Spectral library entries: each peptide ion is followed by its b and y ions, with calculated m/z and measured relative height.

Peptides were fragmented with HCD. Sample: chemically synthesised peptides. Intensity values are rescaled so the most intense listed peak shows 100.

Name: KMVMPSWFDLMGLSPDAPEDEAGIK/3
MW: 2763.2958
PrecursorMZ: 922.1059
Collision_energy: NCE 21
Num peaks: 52
147.1128 3 y1
260.1427 1 b2
260.1969 1 y2
317.2183 3 y3
359.2112 5 b3
388.2554 2 y4
429.7138 4 y8 2+
465.2324 1 y9 2+
490.2516 19 b4
517.2980 2 y5
561.7592 2 b9 2+
571.2722 92 y11 2+
614.7882 46 y12 2+
618.3012 8 b10 2+
632.3250 1 y6
671.3303 4 y13 2+
674.3364 2 b6
683.8215 6 b11 2+
699.8410 5 y14 2+
712.3322 16 b12 2+
761.3676 1 y7
765.3613 4 y15 2+
768.8742 25 b13 2+
812.3903 53 b14 2+
821.9033 1 y16 2+
858.4203 27 y8
860.4157 6 b7
860.9166 1 b15 2+
879.4167 2 y17 2+
918.4301 2 b16 2+
929.4575 8 y9
952.9509 1 y18 2+
953.9487 6 b17 2+
1007.4841 2 b8
1044.4844 6 y10
1122.5111 3 b9
1124.5098 1 b20 2+
1138.0330 3 y21 2+
1141.5371 100 y11
1189.0311 1 b21 2+
1203.5532 1 y22 2+
1228.5692 32 y12
1235.5951 7 b10
1253.0604 1 b23 2+
1309.6024 1 b24 2+
1341.6532 3 y13
1366.6356 7 b11
1398.6747 8 y14
1423.6571 8 b12
1529.7152 1 y15
1536.7412 9 b13
1623.7732 15 b14

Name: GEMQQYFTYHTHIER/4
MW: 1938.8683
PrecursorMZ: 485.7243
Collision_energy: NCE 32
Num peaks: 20
175.1190 31 y1
187.0713 49 b2
277.6559 5 y4 2+
304.1616 14 y2
318.1118 8 b3
328.1797 5 y5 2+
396.7092 67 y6 2+
417.2456 21 y3
478.2408 40 y7 2+
528.7647 100 y8 2+
554.3045 49 y4
574.2289 11 b5
602.2989 79 y9 2+
655.3522 90 y5
683.8306 38 y10 2+
747.8599 7 y11 2+
792.4111 60 y6
955.4744 18 y7
1056.5221 16 y8
1203.5906 10 y9

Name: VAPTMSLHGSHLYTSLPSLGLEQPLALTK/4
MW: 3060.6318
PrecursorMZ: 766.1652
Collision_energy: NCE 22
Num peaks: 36
147.1128 11 y1
171.1128 23 b2
248.1605 39 y2
321.7129 13 y6 2+
361.2445 18 y3
432.2816 13 y4
450.2635 14 y8 2+
506.8055 12 y9 2+
535.3162 8 y10 2+
591.8583 5 y11 2+
627.3172 14 b18 3+
642.4185 100 y6
665.0119 7 b19 3+
683.9006 11 y13 2+
684.0190 32 b20 3+
697.8479 8 b13 2+
700.3698 8 b7
721.7137 13 b21 3+
748.3718 20 b14 2+
764.7280 13 b22 3+
770.4771 59 y7
791.8878 12 b15 2+
807.4141 6 b23 3+
839.7651 7 b24 3+
848.4298 44 b16 2+
877.4597 26 b25 3+
899.5197 67 y8
940.4722 59 b18 2+
964.5161 11 y27 3+
997.0142 18 b19 2+
1012.6037 7 y9
1025.5249 78 b20 2+
1069.6252 31 y10
1082.0670 16 b21 2+
1146.5883 13 b22 2+
1210.6176 13 b23 2+

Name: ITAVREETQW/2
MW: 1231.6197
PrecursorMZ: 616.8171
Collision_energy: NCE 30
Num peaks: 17
205.0972 82 y1
215.1390 62 b2
286.1761 5 b3
333.1557 11 y2
400.2191 2 b7 2+
434.2034 4 y3
450.7429 7 b8 2+
514.7722 4 b9 2+
541.3456 8 b5
670.3882 6 b6
799.4308 38 b7
848.3897 16 y6
900.4785 49 b8
947.4581 15 y7
1018.4952 77 y8
1028.5371 100 b9
1119.5430 39 y9